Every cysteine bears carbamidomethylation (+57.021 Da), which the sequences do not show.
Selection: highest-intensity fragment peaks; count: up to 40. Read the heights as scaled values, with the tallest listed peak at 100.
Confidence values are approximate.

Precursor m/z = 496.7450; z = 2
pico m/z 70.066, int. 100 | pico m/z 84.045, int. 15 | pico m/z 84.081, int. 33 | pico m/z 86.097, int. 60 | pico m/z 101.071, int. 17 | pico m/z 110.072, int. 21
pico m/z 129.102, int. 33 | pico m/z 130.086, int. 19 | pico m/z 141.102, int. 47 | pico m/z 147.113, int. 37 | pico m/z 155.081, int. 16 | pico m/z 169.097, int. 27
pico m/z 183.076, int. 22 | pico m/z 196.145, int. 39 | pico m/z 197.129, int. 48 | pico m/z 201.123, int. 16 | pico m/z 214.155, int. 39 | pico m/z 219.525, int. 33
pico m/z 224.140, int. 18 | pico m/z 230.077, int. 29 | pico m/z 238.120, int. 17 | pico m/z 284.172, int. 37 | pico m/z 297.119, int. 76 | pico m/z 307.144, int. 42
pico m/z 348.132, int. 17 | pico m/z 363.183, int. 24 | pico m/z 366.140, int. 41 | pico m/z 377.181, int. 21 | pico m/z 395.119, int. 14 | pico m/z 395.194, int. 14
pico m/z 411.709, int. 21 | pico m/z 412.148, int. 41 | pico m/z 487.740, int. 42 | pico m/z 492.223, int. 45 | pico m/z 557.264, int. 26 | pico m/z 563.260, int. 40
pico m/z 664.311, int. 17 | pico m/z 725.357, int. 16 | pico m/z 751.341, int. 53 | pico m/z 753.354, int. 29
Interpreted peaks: 147.113 = y1 +K | 307.144 = y2 +C | 492.223 = y4 +GQ | 563.260 = y5 +A | 664.311 = y6 +T | 751.341 = y7 +S | 129.102 = y1-H2O | 130.086 = y1-NH3 | 224.140 = b2-H2O | 101.071 = a1 | 214.155 = a2 | 487.740 = parent-H2O++ | 84.045 = imm. Q-NH3 | 84.081 = imm. K-NH3 | 86.097 = imm. L/I
Proposed peptide: QLSTAGQCK (99%)
Modified residues: only the fixed ones
Monoisotopic mass: 991.4757 Da
Intensity explained: 39%
Bond coverage: 6 of 8
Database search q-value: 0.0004
Protein: Small ribosomal subunit protein mS29 (mRpS29, Q9W253)
Residues: 245-253
Species: Drosophila melanogaster
Measured neutral mass: 991.475 Da

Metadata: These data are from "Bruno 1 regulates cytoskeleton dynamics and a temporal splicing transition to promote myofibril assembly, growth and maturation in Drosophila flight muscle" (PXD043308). The sample originates from Drosophila melanogaster. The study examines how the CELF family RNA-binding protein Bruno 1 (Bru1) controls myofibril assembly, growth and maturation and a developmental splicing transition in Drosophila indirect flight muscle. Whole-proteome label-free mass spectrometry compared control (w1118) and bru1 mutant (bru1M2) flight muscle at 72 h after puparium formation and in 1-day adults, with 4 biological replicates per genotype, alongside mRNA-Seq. Sample details: material: flight muscle. The digestion used trypsin. Acquisition: HCD on Q Exactive HF.